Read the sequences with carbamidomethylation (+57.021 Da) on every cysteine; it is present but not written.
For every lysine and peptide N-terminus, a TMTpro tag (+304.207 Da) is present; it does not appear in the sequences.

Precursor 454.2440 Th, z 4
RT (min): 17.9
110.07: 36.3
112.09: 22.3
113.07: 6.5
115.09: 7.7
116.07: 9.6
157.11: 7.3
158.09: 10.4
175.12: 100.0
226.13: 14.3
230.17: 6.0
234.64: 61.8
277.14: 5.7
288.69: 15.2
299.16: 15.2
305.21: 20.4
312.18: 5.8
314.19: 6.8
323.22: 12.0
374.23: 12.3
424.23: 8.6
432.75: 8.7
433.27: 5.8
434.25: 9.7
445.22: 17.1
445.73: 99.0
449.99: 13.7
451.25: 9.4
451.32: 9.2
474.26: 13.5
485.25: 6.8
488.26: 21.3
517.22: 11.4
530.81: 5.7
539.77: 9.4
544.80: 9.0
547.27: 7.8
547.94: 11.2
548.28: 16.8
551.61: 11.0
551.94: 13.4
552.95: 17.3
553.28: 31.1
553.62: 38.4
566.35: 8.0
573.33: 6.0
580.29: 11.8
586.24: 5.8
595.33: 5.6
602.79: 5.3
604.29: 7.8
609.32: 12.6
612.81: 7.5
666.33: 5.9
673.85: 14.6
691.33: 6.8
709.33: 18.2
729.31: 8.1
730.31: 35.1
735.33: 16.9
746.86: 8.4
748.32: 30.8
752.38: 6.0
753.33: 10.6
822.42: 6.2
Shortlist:
1) EREQQIEEHRR	0.99
Formula: C68[13C]7H125N25[15N]2O25
Mass error: -2.6 ppm
Backbone bonds with an ion: 8 of 10
Protein: Drebrin (DBN1, Q16643)
Stretches of unproven order: E3-Q4, H9-R10
Peak annotations:
ion	m/z
imm H	110.07
imm R-NH3	112.09
y1-H2O	157.11
y1-NH3	158.09
y1	175.12
y3-NH3^2+	226.13
y3^2+	234.64
y4^2+	299.16
whole tag	305.21
y2-NH3	314.19
b4^2+	424.23
b1	434.25
prec-NH3^4+	449.99
y3-NH3	451.25
b5^2+	488.26
y8-NH3^2+	539.77
b6^2+	544.80
b2-NH3	573.33
y4-NH3	580.29
y9-NH3^2+	604.29
b7^2+	609.32
y9^2+	612.81
b8^2+	673.85
y5-NH3	709.33
y6-NH3	822.42

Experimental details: Derived from Homo sapiens. The proteins underwent trypsin digestion. Instrument: Orbitrap Exploris 480; fragmentation: HCD.